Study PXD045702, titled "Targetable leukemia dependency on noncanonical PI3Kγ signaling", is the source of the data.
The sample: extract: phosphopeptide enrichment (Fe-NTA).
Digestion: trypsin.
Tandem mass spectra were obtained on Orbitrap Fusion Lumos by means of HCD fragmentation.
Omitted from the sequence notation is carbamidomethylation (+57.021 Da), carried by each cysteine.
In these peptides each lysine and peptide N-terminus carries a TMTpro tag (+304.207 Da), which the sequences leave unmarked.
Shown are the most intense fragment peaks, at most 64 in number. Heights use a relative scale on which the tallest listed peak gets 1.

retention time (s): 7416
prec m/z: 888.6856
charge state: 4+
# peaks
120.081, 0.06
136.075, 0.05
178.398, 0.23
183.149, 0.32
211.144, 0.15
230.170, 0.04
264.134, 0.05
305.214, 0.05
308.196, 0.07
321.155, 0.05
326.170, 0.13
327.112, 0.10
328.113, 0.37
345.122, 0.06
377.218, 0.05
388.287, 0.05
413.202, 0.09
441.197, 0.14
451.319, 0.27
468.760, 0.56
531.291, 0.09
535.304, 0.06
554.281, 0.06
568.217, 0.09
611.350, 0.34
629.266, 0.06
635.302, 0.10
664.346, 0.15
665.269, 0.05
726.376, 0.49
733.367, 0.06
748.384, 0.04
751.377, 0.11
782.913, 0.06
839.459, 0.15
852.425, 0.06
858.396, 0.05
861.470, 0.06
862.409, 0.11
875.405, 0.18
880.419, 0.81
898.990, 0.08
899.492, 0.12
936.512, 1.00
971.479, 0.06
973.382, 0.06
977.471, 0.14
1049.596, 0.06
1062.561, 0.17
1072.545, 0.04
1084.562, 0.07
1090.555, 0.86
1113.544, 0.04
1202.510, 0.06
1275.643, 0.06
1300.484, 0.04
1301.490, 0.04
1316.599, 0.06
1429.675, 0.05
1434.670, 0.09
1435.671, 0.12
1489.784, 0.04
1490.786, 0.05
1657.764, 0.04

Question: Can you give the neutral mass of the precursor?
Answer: The calculation (m/z − 1.00728) × 4 returns 3550.713 Da.

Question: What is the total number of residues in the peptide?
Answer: Number of residues: 26.

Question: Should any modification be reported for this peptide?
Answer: Yes, it is modified: phosphorylation on S13.

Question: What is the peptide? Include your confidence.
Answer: {"TEESEPLPSCPGS(ph)PPLPDDLLPLDCK": 0.95}

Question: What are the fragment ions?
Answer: 183.149 = int PL-28, 211.144 = int PL, 305.214 = tag ion, 308.196 = int PLP, 326.170 = int LPD, 327.112 = int PSC-18, 328.113 = int PDD, 345.122 = int PSC, 441.197 = int LPDD, 451.319 = y1, 468.760 = y5^2, 535.304 = b2, 554.281 = int PDDLL, 611.350 = y2, 629.266 = int PGS(ph)PPL, 635.302 = int PPLPDD, 664.346 = b3, 726.376 = y3, 733.367 = b4-18, 751.377 = b4, 839.459 = y4, 852.425 = a5, 862.409 = b5-18, 880.419 = b5, 898.990 = y13^2, 899.492 = y13^2 13C, 936.512 = y5, 977.471 = b6, 1049.596 = y6, 1062.561 = a7, 1072.545 = b7-18, 1090.555 = b7, 1434.670 = b10, 1435.671 = y23-18^2, 1489.784 = y10, 1490.786 = y10 13C, 1657.764 = b13-98

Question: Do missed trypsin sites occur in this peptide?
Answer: None.